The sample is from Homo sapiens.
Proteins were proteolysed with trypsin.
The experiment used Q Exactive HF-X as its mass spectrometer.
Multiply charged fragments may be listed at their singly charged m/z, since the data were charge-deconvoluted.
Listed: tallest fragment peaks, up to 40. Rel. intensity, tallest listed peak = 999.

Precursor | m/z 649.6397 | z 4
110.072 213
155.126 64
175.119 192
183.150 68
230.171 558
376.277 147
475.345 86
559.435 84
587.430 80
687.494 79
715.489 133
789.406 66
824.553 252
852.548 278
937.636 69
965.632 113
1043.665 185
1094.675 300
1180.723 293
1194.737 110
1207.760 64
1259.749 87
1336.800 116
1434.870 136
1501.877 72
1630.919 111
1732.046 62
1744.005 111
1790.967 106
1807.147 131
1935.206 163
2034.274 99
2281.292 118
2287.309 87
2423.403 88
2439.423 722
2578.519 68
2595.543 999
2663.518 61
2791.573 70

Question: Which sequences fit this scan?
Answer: [TMT6plex]-K[TMT6plex]QHLEIELK[TMT6plex]QVMQQR (prob. 0.99)

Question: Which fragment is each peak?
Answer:
110.072 H immonium
175.119 y1
230.171 tag ion
559.435 a1
587.430 b1
687.494 a2
715.489 b2
789.406 y6
824.553 a3
852.548 b3
937.636 a4
965.632 b4
1094.675 b5
1207.760 b6
1259.749 y8
1336.800 b7
1501.877 y10
1630.919 y11
1744.005 y12
1807.147 b9
1935.206 b10
2034.274 b11
2595.543 parent

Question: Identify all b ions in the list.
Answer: b1, b2, b3, b4, b5, b6, b7, b9, b10 and b11.

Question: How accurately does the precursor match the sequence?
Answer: The expected m/z is 649.6398, making the error -0.1 ppm.